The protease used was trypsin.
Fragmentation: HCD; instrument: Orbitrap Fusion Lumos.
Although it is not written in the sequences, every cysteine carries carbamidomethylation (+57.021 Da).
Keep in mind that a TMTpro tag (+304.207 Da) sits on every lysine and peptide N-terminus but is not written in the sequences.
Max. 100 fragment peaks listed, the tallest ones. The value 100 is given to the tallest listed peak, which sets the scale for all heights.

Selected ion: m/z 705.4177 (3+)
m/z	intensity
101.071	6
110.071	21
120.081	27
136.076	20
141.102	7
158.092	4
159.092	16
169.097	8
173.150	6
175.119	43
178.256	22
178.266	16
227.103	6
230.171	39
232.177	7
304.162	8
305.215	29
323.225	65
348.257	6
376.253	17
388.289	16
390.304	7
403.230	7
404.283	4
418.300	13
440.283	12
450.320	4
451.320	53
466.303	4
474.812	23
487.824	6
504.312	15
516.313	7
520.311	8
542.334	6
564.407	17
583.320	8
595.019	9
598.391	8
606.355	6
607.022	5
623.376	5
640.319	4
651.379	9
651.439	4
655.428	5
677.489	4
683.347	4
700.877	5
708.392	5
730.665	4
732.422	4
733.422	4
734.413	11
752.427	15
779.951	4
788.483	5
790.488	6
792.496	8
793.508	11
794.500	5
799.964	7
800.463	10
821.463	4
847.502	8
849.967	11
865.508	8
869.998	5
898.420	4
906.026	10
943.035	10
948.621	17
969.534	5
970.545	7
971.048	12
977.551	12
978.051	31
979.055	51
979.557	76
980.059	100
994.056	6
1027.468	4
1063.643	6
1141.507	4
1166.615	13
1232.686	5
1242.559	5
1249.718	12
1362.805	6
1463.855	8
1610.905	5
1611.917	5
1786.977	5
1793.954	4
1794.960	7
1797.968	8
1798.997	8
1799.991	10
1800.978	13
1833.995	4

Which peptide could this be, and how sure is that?
AQFTIWDKLVER [99%]

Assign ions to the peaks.
175.119: y1, 304.162: y2, 403.230: y3, 516.313: y4, 948.621: y5, 474.812: y5++, 1063.643: y6, 1249.718: y7, 1362.805: y8, 1463.855: y9, 732.422: y9++, 1610.905: y10, 869.998: y11++, 376.253: b1, 504.312: b2, 651.379: b3, 752.427: b4, 865.508: b5, 1166.615: b7, 799.964: b8++, 158.092: y1-NH3, 466.303: y5-NH3++, 1232.686: y7-NH3, 734.413: b4-H2O, 847.502: b5-H2O, 348.257: a1, 623.376: a3, 101.071: Q immonium, 120.081: F immonium, 159.092: W immonium, 305.215: intact tag, 800.463: b8++ isotope, 1611.917: y10 isotope

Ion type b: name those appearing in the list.
b1, b2, b3, b4, b5, b7 and b8.